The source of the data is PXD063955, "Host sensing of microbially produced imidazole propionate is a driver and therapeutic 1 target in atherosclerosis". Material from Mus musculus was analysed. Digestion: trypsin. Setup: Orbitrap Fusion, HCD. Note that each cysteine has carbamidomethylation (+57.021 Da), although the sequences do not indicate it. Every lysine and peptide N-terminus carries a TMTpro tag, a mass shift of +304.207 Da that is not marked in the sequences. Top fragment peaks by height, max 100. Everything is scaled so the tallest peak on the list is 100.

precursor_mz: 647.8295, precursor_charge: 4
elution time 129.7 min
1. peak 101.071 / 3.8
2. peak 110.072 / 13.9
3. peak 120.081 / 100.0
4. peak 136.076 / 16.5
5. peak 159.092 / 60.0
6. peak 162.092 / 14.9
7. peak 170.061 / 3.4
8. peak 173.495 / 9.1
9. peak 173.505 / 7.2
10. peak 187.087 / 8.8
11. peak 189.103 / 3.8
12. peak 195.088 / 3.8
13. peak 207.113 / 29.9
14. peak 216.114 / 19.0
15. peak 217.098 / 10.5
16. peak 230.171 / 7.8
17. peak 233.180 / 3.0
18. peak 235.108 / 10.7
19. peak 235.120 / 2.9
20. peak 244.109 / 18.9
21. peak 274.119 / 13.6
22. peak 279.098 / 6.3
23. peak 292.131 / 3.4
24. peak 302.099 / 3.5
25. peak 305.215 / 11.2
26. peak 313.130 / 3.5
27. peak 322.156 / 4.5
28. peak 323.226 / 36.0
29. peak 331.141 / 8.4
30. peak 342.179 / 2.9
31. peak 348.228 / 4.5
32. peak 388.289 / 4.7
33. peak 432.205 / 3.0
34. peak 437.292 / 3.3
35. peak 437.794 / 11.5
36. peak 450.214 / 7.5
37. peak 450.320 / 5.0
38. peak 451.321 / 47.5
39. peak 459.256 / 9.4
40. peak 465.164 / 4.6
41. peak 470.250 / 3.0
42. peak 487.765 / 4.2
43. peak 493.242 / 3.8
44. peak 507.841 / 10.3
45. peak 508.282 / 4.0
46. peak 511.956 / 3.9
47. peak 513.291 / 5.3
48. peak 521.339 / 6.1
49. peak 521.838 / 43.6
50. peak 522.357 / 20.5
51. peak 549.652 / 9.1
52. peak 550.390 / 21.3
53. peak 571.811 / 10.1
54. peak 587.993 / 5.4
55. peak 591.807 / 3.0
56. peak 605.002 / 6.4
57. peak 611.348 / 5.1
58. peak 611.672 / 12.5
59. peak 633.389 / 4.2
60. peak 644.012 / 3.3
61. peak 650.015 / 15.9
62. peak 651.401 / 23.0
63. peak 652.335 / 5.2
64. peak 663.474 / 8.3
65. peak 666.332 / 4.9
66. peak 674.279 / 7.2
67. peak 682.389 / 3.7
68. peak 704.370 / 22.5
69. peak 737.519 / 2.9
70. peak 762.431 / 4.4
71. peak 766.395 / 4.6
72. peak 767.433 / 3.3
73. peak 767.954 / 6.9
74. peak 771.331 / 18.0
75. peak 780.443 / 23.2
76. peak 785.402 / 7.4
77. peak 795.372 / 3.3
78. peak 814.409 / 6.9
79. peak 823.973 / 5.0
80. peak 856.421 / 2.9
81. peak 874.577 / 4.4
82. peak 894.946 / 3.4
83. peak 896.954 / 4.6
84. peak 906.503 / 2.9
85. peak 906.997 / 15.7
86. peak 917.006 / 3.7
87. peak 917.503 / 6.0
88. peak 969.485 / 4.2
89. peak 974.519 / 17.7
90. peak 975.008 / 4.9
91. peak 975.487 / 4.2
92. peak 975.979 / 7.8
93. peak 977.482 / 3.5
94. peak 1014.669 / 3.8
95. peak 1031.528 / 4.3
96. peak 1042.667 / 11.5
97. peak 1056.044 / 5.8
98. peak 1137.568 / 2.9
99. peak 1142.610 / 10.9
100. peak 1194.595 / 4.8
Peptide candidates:
- FSGWYDADLSPAGHEEAK, probable
Elemental formula: C105[13C]14H172N24[15N]4O36; Explained intensity: 39%; Organism: Mus musculus; Order not shown by the fragments: F1-S10, P11-A12
Labelled peaks: 451.321 is y1; 522.357 is y2; 651.401 is y3; 780.443 is y4; 917.503 is y5; 459.256 is y5(2+); 974.519 is y6; 487.765 is y6(2+); 1142.610 is y8; 571.811 is y8(2+); 633.389 is y3-H2O; 762.431 is y4-H2O; 894.946 is y14-H2O(2+); 302.099 is DAD internal; 313.130 is SGW-H2O internal; 331.141 is SGW internal; 465.164 is YDAD internal; 110.072 is Imm-H; 120.081 is Imm-F; 136.076 is Imm-Y; 159.092 is Imm-W; 305.215 is tag ion